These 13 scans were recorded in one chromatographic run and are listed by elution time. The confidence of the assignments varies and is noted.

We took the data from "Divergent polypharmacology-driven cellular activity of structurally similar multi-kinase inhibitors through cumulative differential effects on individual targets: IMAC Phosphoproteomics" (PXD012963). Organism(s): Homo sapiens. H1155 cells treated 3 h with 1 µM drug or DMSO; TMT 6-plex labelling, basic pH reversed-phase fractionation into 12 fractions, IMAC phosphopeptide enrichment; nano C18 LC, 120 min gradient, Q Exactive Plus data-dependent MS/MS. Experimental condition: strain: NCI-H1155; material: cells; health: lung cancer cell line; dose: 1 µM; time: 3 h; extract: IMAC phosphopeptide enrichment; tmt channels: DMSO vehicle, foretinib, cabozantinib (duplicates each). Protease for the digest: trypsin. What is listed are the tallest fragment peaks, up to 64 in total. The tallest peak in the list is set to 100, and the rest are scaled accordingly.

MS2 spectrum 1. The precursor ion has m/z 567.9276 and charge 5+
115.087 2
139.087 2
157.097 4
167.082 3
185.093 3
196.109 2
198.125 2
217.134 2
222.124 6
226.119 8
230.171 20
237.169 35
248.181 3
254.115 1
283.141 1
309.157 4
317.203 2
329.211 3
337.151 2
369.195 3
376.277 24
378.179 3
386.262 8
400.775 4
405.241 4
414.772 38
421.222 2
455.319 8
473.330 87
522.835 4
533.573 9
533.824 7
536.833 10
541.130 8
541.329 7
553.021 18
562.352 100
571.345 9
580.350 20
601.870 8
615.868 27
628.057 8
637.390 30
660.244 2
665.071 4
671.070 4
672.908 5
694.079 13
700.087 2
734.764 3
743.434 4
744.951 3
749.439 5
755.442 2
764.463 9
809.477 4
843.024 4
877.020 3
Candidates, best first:
- [TMT6plex]-SGPK[TMT6plex]PFSAPK[TMT6plex]PQTSPS[Phospho]PK[TMT6plex] via the M+1 peak: toss-up, 55%
- [TMT6plex]-SGPK[TMT6plex]PFSAPK[TMT6plex]PQTS[Phospho]PSPK[TMT6plex] via the M+1 peak: long shot, 35%
The fragments leave the site open.
Organism: Homo sapiens
What each peak is (top candidate): b10+++ 562.35; y2+ 473.33; b4++ 414.77; y2++ 237.17; b12+++ 637.39; b8++ 615.87; y1+ 376.28; b7++ 580.35; tag ion 230.17; b6++ 536.83; b7-H2O++ 571.35; internal-PQ 226.12; y2-H2O+ 455.32; b13+++ 671.07; b10++ 843.02; internal-SP-CO 157.10; internal-SP 185.09; internal-SP-H2O 167.08; y4++ 369.20; b14+++ 700.09; b1+ 317.20; internal-PQ-CO 198.13

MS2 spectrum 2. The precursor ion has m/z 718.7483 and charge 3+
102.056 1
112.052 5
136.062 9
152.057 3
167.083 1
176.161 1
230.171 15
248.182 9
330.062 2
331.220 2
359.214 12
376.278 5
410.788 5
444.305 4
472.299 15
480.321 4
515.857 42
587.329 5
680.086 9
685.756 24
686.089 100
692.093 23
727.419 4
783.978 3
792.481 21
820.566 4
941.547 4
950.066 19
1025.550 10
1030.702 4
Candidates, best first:
- [TMT6plex]-EIPSATQS[Phospho]PISK[TMT6plex]K[TMT6plex] via the M+1 peak: likely, 70%
- [TMT6plex]-EIPSAT[Phospho]QSPISK[TMT6plex]K[TMT6plex] via the M+1 peak: long shot, 10%
The fragments leave the site open.
What each peak is (top candidate): p-H3PO4+++ isotope 686.09; y5++ 515.86; p-H3PO4+++ 685.76; y11-H3PO4++ 792.48; tag ion 230.17; b2+ 472.30; b1+ 359.21; b8-H3PO4+ 1025.55; y3++ 410.79; y1+ 376.28; y5+ 1030.70; a2+ 444.31; y3+ 820.57; b5+ 727.42; a1+ 331.22; immonium E 102.06

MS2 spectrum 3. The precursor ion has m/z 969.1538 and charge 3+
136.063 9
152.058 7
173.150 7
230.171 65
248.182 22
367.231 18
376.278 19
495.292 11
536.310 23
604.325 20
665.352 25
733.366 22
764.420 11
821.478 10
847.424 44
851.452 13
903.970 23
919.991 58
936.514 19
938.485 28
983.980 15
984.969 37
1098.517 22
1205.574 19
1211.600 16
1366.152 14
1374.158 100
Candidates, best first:
- [TMT6plex]-HQVLNDRDEEVELC[Carbamidomethyl]SSVEC[Carbamidomethyl]K[TMT6plex] via the M+1 peak: near certain, 99%
Backbone bonds with an ion: 13 of 19 | Organism: Homo sapiens
What each peak is: tag ion 230.17; b12++ 847.42; y14++ 984.97; y6+ 938.49; y3+ 665.35; b13++ 903.97; y2+ 536.31; b10++ 733.37; y7+ 1098.52; b8++ 604.33; y1+ 376.28; b6+ 936.51; y18++ 1205.57; b1+ 367.23; y8+ 1211.60; b14++ 983.98; y5+ 851.45; y4+ 764.42; b2+ 495.29

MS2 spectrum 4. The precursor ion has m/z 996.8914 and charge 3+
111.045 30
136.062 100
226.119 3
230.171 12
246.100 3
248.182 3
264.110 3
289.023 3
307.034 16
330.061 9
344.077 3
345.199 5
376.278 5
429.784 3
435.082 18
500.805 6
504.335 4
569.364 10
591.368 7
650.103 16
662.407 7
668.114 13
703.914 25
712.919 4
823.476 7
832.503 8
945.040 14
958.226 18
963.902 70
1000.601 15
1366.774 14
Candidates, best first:
- [TMT6plex]-DK[TMT6plex]RPLS[Phospho]GPDVGTPQPAGLASGAK[TMT6plex] via the M+2 peak: likely, 75%
- [TMT6plex]-DK[TMT6plex]RPLSGPDVGT[Phospho]PQPAGLASGAK[TMT6plex] via the M+2 peak: long shot, 10%
The fragments leave the site open.
Organism: Homo sapiens
What each peak is (top candidate): b9-H3PO4++ 703.91; y9+ 1000.60; b14-H3PO4++ 945.04; tag ion 230.17; b6-H3PO4++ 569.36; y4+ 591.37; y5+ 662.41; y9++ 500.81; y1+ 376.28; b1+ 345.20; y3+ 504.34; b3++ 429.78; internal-PAG 226.12

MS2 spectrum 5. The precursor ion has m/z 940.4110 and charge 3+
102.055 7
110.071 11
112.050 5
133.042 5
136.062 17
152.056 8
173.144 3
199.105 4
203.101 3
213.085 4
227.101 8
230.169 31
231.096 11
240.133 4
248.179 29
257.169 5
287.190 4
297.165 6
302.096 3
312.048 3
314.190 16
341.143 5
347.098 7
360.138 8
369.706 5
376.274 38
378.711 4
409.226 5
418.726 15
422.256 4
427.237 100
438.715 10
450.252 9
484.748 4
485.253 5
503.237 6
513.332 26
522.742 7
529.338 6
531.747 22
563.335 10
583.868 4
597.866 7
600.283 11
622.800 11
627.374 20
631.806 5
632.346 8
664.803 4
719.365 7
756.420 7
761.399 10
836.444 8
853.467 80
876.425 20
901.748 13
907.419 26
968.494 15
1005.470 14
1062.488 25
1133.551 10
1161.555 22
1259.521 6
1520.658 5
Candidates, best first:
- [TMT6plex]-GEELT[Phospho]YDYQFDFEDDQHK[TMT6plex] via the M+2 peak: long shot, 15%
- [TMT6plex]-GEELTY[Phospho]DYQFDFEDDQHK[TMT6plex] via the M+2 peak: long shot, 10%
- [TMT6plex]-GEELT[Phospho]YDYQ[Deamidated]FDFEDDQHK[TMT6plex] via the M+1 peak: long shot, 5%
What each peak is (top candidate): y1+ 376.27; tag ion 230.17; y2+ 513.33; immonium H 110.07; y4+ 756.42; immonium E 102.06; y2++ 257.17; y4-H2O++ 369.71; y4++ 378.71; b1+ 287.19

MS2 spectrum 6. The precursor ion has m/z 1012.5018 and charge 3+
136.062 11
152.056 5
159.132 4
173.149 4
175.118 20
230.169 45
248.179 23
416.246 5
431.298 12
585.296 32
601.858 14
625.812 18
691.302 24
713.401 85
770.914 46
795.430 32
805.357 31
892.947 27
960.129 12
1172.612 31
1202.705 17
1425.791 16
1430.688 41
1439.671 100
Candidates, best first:
- [TMT6plex]-WC[Carbamidomethyl]DK[TMT6plex]SDEDDWSK[TMT6plex]PLPPSER via the M+1 peak: very likely, 90%
Backbone bonds with an ion: 8 of 18 | Organism: Homo sapiens
What each peak is: y10++ 713.40; y11++ 770.91; tag ion 230.17; b18++ 1430.69; y5+ 585.30; y7+ 795.43; y16++ 1172.61; b9++ 805.36; y13++ 892.95; b3+ 691.30; y1+ 175.12; b6++ 625.81; y10+ 1425.79; b1+ 416.25

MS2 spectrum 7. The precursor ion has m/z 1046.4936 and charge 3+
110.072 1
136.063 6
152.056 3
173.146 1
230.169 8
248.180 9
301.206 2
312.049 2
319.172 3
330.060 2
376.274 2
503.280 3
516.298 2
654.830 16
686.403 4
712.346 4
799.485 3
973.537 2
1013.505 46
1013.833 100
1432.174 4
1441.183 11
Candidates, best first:
- [TMT6plex]-ASQGLLSSIENSES[Phospho]DSSEAK[TMT6plex]EEGSR via the M+2 peak: long shot, 35%
- [TMT6plex]-ASQGLLSSIENS[Phospho]ESDSSEAK[TMT6plex]EEGSR via the M+2 peak: long shot, 25%
- [TMT6plex]-ASQGLLSSIEN[Deamidated]S[Phospho]ESDSSEAK[TMT6plex]EEGSR via the M+1 peak: long shot, 10%
- [TMT6plex]-ASQGLLS[Phospho]SIENSESDSSEAK[TMT6plex]EEGSR via the M+2 peak: long shot, 10%
What each peak is (top candidate): y10++ 654.83; tag ion 230.17; y11++ 712.35; b5+ 686.40; y7++ 503.28; b6+ 799.49; y3+ 319.17; b1+ 301.21; b3+ 516.30

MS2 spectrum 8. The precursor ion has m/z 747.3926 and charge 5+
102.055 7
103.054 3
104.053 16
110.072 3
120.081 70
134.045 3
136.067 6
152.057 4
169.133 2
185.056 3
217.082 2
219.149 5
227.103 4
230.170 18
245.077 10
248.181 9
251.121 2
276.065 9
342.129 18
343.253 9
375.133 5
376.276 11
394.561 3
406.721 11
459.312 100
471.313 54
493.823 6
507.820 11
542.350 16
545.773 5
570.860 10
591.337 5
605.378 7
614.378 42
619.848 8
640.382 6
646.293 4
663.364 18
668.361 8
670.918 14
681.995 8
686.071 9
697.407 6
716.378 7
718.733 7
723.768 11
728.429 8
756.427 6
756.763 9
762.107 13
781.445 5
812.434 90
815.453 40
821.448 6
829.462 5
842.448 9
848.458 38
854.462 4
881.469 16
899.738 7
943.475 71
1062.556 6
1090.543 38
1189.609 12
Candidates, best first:
- [TMT6plex]-IQPEDMFVC[Carbamidomethyl]DINEK[TMT6plex]DISGPS[Phospho]PSK[TMT6plex]K[TMT6plex] via the M+2 peak: very likely, 90%
- [TMT6plex]-IQPEDMFVC[Carbamidomethyl]DIN[Deamidated]EK[TMT6plex]DISGPS[Phospho]PSK[TMT6plex]K[TMT6plex] via the M+1 peak: long shot, 10%
The 1 Da shift has two readings: isotope or deamidation.
Backbone bonds with an ion: 14 of 23 | Organism: Homo sapiens
What each peak is (top candidate): y4++ 459.31; b5+ 812.43; b6+ 943.48; immonium F 120.08; b2+ 471.31; y8-H3PO4++ 614.38; b7+ 1090.54; tag ion 230.17; internal-PED 342.13; y8++ 663.36; y6-H3PO4++ 542.35; immonium M 104.05; y9-H3PO4++ 670.92; b8+ 1189.61; y1+ 376.28; y7-H3PO4++ 570.86; internal-ED 245.08; y14+++ isotope 756.76; internal-C[Carbamidomethyl]D 276.07; b1+ 343.25; y7++ 619.85; y10-H3PO4++ 728.43; internal-NEK[TMT6plex]D 716.38; immonium E 102.06; y13+++ 718.73; b4+ 697.41; y5-H3PO4++ 493.82; y14+++ 756.43; internal-VC[Carbamidomethyl]D 375.13; y6++ 591.34; internal-PE 227.10; y6+++ 394.56; internal-ED-CO 217.08

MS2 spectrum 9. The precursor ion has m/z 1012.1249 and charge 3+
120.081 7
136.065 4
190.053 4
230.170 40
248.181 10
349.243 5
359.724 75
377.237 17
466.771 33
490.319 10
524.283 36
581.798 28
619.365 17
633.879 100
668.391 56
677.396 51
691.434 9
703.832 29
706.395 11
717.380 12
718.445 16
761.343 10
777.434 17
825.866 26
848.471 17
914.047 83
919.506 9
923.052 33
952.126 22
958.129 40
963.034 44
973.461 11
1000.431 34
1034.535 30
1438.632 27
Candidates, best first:
- [TMT6plex]-FLESAAADFSDEDEDDDVDGREK[TMT6plex] via the M+1 peak: near certain, 99%
Backbone bonds with an ion: 15 of 22 | Organism: Homo sapiens
What each peak is: y4++ 359.72; tag ion 230.17; y7++ 524.28; y15++ 1000.43; y6++ 466.77; b8+ 1034.54; y10++ 703.83; y8++ 581.80; y12++ 825.87; b3+ 619.37; b5+ 777.43; b1+ 377.24; b6+ 848.47; y4+ 718.45; b4+ 706.40; y11++ 761.34; b2+ 490.32; b7+ 919.51; immonium F 120.08; a1+ 349.24

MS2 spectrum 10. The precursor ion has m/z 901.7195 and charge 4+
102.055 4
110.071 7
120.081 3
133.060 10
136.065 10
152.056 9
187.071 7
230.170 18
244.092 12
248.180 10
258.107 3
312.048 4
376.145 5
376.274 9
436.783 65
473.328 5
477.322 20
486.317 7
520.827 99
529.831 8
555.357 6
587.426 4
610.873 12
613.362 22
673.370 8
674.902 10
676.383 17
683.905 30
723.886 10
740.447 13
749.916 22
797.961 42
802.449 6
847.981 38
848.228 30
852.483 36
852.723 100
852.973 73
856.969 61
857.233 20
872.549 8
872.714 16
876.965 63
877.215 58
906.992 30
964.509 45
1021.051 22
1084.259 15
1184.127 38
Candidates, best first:
- [TMT6plex]-K[TMT6plex]LGDVS[Phospho]PTQIDVSQFGS[Phospho]FK[TMT6plex]EDTK[TMT6plex] via the M+1 peak: near certain, 98%
Backbone bonds with an ion: 6 of 22 | Organism: Homo sapiens
What each peak is: b6-H3PO4++ 520.83; b4++ 436.78; p-H3PO4++++ 876.97; p-H3PO4++++ isotope 877.22; y13-H3PO4++ 964.51; b11-H3PO4++ 797.96; y17-H3PO4++ 1184.13; b9-H3PO4++ 683.91; y12-H3PO4++ 906.99; y9-H3PO4++ 749.92; y14-H3PO4++ 1021.05; y6++ 613.36; y2+ 477.32; tag ion 230.17; y8-H3PO4++ 676.38; b10-H3PO4++ 740.45; b9-H2O++ 723.89; y1+ 376.27; b4+ 872.55; b5++ 486.32; b1+ 587.43; immonium E 102.06; immonium F 120.08

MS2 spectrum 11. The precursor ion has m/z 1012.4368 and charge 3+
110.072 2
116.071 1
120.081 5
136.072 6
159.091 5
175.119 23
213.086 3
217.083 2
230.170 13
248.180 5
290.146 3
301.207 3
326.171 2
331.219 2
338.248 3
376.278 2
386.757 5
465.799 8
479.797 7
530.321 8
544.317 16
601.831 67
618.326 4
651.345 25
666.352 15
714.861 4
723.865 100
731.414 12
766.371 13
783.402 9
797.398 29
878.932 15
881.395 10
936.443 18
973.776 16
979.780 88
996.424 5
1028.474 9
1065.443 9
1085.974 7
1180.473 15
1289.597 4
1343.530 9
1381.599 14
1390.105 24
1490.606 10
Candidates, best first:
- [TMT6plex]-AK[TMT6plex]NWEDEDFYDS[Phospho]DDDTFLDR via the M+1 peak: near certain, 99%
Backbone bonds with an ion: 16 of 19 | Organism: Homo sapiens
What each peak is: b8++ 723.87; b6++ 601.83; b9++ 797.40; y5+ 651.35; y1+ 175.12; b11++ 936.44; b5++ 544.32; b7++ 666.35; y10-H3PO4+ 1180.47; b10++ 878.93; b19-H3PO4++ 1381.60; tag ion 230.17; y6+ 766.37; y7+ 881.40; y12-H3PO4+ 1490.61; y11-H3PO4+ 1343.53; b13-H3PO4++ 1028.47; y9-H3PO4+ 1065.44; b14-H3PO4++ 1085.97; b4++ 479.80; immonium F 120.08; b3++ 386.76; y8+ 996.42; immonium W 159.09; b8-H2O++ 714.86; y2+ 290.15; b1+ 301.21; internal-DT 217.08

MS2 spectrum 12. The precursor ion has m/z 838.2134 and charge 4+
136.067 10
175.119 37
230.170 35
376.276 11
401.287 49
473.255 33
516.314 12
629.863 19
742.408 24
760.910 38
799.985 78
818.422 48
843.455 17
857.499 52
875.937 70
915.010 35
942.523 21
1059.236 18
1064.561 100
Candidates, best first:
- [TMT6plex]-QDEWIK[TMT6plex]FDDDK[TMT6plex]VSIVTPEDILR via the M+1 peak: near certain, 99%
Backbone bonds with an ion: 11 of 21 | Organism: Homo sapiens
What each peak is: y12++ 799.99; b10++ 875.94; y13++ 857.50; y3+ 401.29; b9++ 818.42; b8++ 760.91; y1+ 175.12; tag ion 230.17; y14++ 915.01; b2+ 473.26; y6+ 742.41; y8+ 942.52; b6++ 629.86; y7+ 843.46; y4+ 516.31

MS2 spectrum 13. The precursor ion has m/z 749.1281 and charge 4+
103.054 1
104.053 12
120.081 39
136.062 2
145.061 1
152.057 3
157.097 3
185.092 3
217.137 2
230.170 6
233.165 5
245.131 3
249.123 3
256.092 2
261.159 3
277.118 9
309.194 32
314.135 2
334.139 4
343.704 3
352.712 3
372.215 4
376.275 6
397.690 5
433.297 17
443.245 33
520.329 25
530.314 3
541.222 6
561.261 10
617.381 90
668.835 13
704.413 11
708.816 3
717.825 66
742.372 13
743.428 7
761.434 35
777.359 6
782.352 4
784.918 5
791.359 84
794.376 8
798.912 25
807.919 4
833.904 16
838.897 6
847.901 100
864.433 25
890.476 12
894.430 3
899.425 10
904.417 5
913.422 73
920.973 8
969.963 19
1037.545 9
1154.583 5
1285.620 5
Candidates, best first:
- [TMT6plex]-SGS[Phospho]PRPTEPTDFLM[Oxidation]LFEGSPSGK[TMT6plex] via the M+2 peak: likely, 80%
- [TMT6plex]-S[Phospho]GSPRPTEPTDFLM[Oxidation]LFEGSPSGK[TMT6plex] via the M+2 peak: long shot, 20%
The fragments leave the site open.
Organism: Homo sapiens
What each peak is (top candidate): b13++ 847.90; y4+ 617.38; b12++ 791.36; b11++ 717.83; immonium F 120.08; y6+ 761.43; b3-H3PO4+ 443.25; y4++ 309.19; y3+ 520.33; b13-H3PO4++ 798.91; y2+ 433.30; b11-H3PO4++ 668.84; b12-H3PO4++ 742.37; y7+ 890.48; immonium M 104.05; y5+ 704.41; b8++ 561.26; y8+ 1037.55; internal-FE 277.12; b5+ 794.38; y6-H2O+ 743.43; b13-H2O++ 838.90; tag ion 230.17; y1+ 376.28; b3+ 541.22; internal-FL-CO 233.17; b5++ 397.69; b12-H2O++ 782.35; internal-FEG 334.14; y6-H2O++ 372.22; internal-FL 261.16; internal-SP 185.09; b11-H2O++ 708.82; internal-FE-CO 249.12; internal-SP-CO 157.10; y5-H2O++ 343.70; y5++ 352.71; internal-PTD 314.14; internal-GS 145.06